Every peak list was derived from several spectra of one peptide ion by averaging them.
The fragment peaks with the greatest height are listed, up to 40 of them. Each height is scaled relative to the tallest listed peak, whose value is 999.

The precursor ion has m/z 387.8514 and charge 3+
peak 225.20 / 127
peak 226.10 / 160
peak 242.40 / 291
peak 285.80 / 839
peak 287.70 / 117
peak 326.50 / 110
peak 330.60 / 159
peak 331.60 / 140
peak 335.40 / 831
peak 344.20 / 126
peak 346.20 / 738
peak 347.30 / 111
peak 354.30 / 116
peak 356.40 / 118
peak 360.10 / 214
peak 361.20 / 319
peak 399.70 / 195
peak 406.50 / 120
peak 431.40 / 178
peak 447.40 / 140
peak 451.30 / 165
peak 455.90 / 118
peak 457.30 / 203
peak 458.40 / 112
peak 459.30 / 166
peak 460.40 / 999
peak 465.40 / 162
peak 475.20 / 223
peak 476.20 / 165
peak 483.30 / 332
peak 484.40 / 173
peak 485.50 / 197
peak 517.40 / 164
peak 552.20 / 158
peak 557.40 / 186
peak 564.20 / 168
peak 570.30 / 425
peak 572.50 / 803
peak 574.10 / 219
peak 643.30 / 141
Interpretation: QNYSVSHNGR
How sure: 99%
Calculated monoisotopic mass: 1160.5323 Da
Bond coverage: 6 of 9
Protein's organism: Escherichia coli
Residues the ladder does not order: Y3-S4, N8-R10
Matched peaks:
| m/z | ion |
|---|---|
| 460.40 | y8++ |
| 285.80 | y5++ |
| 335.40 | y6++ |
| 346.20 | y3 |
| 570.30 | y5 |
| 483.30 | y4 |
| 475.20 | b4-H2O |
| 517.40 | y9++ |
| 226.10 | b2-NH3 |
| 225.20 | b2-H2O |

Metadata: Sample source (organism): Escherichia coli. Fragmentation | CID. Expect fragment mass errors of up to 0.5 m/z.